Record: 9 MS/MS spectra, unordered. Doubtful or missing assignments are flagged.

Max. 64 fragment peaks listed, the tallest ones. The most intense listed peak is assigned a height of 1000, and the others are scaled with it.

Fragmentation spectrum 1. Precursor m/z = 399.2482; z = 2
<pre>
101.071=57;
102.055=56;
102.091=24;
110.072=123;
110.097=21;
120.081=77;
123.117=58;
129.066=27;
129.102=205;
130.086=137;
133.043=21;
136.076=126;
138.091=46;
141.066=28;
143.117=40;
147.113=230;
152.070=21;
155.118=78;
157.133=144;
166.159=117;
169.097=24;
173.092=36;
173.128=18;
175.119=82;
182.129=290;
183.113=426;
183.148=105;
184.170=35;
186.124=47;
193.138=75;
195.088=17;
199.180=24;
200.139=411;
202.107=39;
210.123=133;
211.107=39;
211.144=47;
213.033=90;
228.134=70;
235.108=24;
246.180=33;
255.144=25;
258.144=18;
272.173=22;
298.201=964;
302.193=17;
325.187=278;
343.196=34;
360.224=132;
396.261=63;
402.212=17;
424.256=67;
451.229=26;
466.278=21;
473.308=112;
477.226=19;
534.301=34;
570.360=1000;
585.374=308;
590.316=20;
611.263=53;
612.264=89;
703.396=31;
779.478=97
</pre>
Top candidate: QVPINVK (0.85)
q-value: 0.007 | From protein: Titin isoform X1 (ttn.2, A0AC58GHF7) | Measured neutral mass: 796.482 Da
Peaks accounted for:
- a1, 101.071
- y1-18, 129.102
- y1-17, 130.086
- y1, 147.113
- a2, 200.139
- b2-18, 210.123
- b2-17, 211.107
- b2, 228.134
- y2, 246.180
- b3, 325.187
- y3-17, 343.196
- y3, 360.224
- VPIN internal, 424.256
- y4, 473.308
- b5-18, 534.301
- y5, 570.360

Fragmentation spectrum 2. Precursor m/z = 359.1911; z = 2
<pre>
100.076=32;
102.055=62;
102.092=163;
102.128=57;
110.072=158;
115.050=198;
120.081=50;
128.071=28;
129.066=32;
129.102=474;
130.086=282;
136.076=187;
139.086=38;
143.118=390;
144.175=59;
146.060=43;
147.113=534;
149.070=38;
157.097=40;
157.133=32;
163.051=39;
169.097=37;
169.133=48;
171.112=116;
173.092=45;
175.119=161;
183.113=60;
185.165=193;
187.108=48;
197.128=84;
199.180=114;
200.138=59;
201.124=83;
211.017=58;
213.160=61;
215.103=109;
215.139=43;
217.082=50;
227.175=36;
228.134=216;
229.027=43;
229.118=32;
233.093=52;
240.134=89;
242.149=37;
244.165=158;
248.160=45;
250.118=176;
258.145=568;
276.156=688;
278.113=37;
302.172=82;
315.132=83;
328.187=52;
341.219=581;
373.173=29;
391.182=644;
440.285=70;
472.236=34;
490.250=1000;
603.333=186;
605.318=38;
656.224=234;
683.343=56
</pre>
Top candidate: GGLVDEK (0.85)
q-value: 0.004 | Measured neutral mass: 716.368 Da
Peaks accounted for:
- imm. E, 102.055
- b2, 115.050
- y1-18, 129.102
- y1-17, 130.086
- GL-28 internal, 143.118
- y1, 147.113
- GL internal, 171.112
- LV-28 internal, 185.165
- VD-28 internal, 187.108
- a3, 200.138
- LV internal, 213.160
- VD internal, 215.103
- b3, 228.134
- y2-18, 258.145
- y2, 276.156
- y5^2, 302.172
- LVD internal, 328.187
- y3-18, 373.173
- y3, 391.182
- y4-18, 472.236
- y4, 490.250
- y5, 603.333

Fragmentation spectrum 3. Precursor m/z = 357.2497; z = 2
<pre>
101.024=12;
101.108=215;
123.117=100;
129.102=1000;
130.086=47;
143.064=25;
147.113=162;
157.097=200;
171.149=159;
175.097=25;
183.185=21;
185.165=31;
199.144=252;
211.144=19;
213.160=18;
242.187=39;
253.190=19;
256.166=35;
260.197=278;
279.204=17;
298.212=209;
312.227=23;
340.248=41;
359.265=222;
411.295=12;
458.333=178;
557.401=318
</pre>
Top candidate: GVVVVLK (0.80)
Measured neutral mass: 712.485 Da
Peaks accounted for:
- imm. K, 101.108
- a2, 129.102
- y1-17, 130.086
- y1, 147.113
- b2, 157.097
- VV-28 internal, 171.149
- VL-28 internal, 185.165
- VV internal, 199.144
- VL internal, 213.160
- y2-18, 242.187
- b3, 256.166
- y2, 260.197
- y5^2, 279.204
- VVV internal, 298.212
- VVL internal, 312.227
- y3, 359.265
- VVVL internal, 411.295
- y4, 458.333
- y5, 557.401

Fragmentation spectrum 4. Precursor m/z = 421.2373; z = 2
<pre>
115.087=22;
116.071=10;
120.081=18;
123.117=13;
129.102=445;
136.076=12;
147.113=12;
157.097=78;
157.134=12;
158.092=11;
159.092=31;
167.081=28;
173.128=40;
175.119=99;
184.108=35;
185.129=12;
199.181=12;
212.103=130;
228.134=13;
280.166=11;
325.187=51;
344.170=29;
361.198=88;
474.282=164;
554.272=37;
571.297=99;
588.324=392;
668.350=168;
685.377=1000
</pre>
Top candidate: GVPNLWR (0.90)
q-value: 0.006 | From protein: Cytochrome b-c1 complex subunit 8 (uqcrq, F1QEJ5) | Measured neutral mass: 840.460 Da
Peaks accounted for:
- a2, 129.102
- b2, 157.097
- y1-17, 158.092
- imm. W, 159.092
- y1, 175.119
- PN-28 internal, 184.108
- PN internal, 212.103
- NL internal, 228.134
- PNL internal, 325.187
- y2-17, 344.170
- y2, 361.198
- y3, 474.282
- y4-17, 571.297
- y4, 588.324
- y5-17, 668.350
- y5, 685.377

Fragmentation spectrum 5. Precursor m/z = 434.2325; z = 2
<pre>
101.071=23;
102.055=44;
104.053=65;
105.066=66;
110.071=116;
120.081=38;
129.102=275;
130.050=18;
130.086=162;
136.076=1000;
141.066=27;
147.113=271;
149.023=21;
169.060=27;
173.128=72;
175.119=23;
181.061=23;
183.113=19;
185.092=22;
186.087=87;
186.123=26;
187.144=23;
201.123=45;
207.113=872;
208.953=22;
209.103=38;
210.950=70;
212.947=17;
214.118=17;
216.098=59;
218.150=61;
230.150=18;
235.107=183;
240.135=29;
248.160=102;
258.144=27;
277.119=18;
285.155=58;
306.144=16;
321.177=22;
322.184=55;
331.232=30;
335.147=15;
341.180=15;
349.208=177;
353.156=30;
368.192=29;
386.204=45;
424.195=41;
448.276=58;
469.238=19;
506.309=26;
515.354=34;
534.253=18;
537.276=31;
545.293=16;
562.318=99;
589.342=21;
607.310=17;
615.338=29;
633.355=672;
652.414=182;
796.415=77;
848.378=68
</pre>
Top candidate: AYANVTTK (0.99)
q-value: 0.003 | From protein: Titin isoform X1 (ttn.1, A0AC58GHJ4) | Measured neutral mass: 866.450 Da
Peaks accounted for:
- y1-18, 129.102
- y1-17, 130.086
- imm. Y, 136.076
- y1, 147.113
- VT-28 internal, 173.128
- VT-18 internal, 183.113
- AN internal, 186.087
- NV-28 internal, 186.123
- VT internal, 201.123
- a2, 207.113
- NV internal, 214.118
- y2-18, 230.150
- b2, 235.107
- y2, 248.160
- ANV internal, 285.155
- b3, 306.144
- y3, 349.208
- ANVT internal, 386.204
- y4, 448.276
- y5-17, 545.293
- y5, 562.318
- y6, 633.355
- y7, 796.415

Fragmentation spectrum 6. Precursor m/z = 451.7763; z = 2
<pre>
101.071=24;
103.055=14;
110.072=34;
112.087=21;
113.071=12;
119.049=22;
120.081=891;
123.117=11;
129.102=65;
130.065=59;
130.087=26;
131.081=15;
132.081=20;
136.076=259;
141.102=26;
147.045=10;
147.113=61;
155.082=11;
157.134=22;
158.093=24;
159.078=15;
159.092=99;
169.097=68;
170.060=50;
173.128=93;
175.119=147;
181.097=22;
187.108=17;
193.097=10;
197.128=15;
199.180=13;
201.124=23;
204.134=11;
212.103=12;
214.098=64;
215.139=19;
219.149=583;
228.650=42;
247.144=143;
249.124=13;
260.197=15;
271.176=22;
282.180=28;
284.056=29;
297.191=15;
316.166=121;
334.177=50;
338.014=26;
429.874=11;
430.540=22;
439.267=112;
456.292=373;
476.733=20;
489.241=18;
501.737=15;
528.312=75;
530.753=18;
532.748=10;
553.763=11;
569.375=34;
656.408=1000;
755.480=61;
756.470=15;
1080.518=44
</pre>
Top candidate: FVSIPALR (0.85)
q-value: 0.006 | From protein: Vitellogenin 6 precursor (vtg6, A0A8M1NG90) | Measured neutral mass: 901.538 Da
Peaks accounted for:
- imm. R-17, 112.087
- imm. F, 120.081
- PA-28 internal, 141.102
- y1-17, 158.093
- PA internal, 169.097
- SI-28 internal, 173.128
- y1, 175.119
- VS internal, 187.108
- SI internal, 201.124
- a2, 219.149
- y4^2, 228.650
- b2, 247.144
- y2-17, 271.176
- IPA internal, 282.180
- b3-18, 316.166
- b3, 334.177
- y4-17, 439.267
- y4, 456.292
- y5, 569.375
- y6, 656.408
- y7, 755.480

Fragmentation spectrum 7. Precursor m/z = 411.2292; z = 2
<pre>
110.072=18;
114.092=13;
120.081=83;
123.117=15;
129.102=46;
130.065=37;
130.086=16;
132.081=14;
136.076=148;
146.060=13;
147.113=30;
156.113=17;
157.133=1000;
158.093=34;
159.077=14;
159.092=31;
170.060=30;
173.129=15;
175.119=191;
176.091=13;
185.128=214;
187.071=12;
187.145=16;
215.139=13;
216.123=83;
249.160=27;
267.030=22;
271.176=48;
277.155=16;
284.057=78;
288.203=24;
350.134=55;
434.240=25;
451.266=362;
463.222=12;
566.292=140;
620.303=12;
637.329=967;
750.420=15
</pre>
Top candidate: AIADYLR (0.98)
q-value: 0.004 | Measured neutral mass: 820.444 Da
Peaks accounted for:
- imm. Y, 136.076
- a2, 157.133
- y1-17, 158.093
- AD-28 internal, 159.077
- y1, 175.119
- b2, 185.128
- AD internal, 187.071
- YL-28 internal, 249.160
- y2-17, 271.176
- YL internal, 277.155
- y2, 288.203
- ADY internal, 350.134
- y3-17, 434.240
- y3, 451.266
- IADY internal, 463.222
- y4, 566.292
- y5-17, 620.303
- y5, 637.329
- y6, 750.420

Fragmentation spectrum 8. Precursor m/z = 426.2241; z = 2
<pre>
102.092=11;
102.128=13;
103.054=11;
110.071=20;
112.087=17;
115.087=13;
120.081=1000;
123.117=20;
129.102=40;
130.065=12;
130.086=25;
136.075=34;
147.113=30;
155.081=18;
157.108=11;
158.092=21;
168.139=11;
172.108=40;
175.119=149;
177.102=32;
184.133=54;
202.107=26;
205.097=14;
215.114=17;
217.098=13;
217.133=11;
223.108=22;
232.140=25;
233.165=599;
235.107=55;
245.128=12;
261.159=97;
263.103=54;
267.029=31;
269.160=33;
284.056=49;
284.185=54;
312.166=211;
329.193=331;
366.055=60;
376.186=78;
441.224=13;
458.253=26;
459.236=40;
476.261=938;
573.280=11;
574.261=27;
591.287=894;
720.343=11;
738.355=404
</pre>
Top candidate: LFDFPGR (0.95)
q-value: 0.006 | From protein: Protein RCC2 homolog (rcc2, Q6NYE2) | Measured neutral mass: 850.434 Da
Peaks accounted for:
- imm. R-17, 112.087
- imm. F, 120.081
- PG internal, 155.081
- y1-18, 157.108
- y1-17, 158.092
- y1, 175.119
- y2-17, 215.114
- FP-28 internal, 217.133
- y2, 232.140
- a2, 233.165
- FD-28 internal, 235.107
- FP internal, 245.128
- b2, 261.159
- FD internal, 263.103
- y3-17, 312.166
- y3, 329.193
- b3, 376.186
- y4-18, 458.253
- y4-17, 459.236
- y4, 476.261
- y5-18, 573.280
- y5-17, 574.261
- y5, 591.287
- y6-18, 720.343
- y6, 738.355

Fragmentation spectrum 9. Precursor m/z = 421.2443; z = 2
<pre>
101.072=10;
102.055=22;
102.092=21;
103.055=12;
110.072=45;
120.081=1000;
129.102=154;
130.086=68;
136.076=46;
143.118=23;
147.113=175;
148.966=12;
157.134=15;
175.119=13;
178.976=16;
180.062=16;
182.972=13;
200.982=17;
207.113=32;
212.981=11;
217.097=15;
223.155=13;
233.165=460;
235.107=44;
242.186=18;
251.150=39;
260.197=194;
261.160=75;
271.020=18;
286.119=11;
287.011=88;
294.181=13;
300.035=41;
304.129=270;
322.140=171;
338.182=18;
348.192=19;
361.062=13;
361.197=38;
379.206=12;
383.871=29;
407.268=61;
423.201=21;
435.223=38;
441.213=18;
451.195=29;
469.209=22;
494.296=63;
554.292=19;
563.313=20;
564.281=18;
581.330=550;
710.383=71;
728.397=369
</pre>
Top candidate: LFSSFLK (0.95)
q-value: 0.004 | From protein: Protein 4.1 (epb41a, A0AC58I125) | Measured neutral mass: 840.474 Da
Peaks accounted for:
- imm. F, 120.081
- y1-18, 129.102
- y1-17, 130.086
- y1, 147.113
- FS-28 internal, 207.113
- FS-18 internal, 217.097
- a2, 233.165
- FS internal, 235.107
- y2-18, 242.186
- y2, 260.197
- b2, 261.160
- FSS-18 internal, 304.129
- FSS internal, 322.140
- b3, 348.192
- y3, 407.268
- b4, 435.223
- FSSF internal, 469.209
- y4, 494.296
- y5-18, 563.313
- b5-18, 564.281
- y5, 581.330
- y6-18, 710.383
- y6, 728.397

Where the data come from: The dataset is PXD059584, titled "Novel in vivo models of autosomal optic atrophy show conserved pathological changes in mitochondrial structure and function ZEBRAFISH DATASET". The analysed material came from Danio rerio. Recorded for this sample: material: larval heads. The peptides come from proteins digested with trypsin. Note that the instrument was Q Exactive. The peak lists were processed by MaxQuant, which moves fragments of known charge to their 1+ m/z.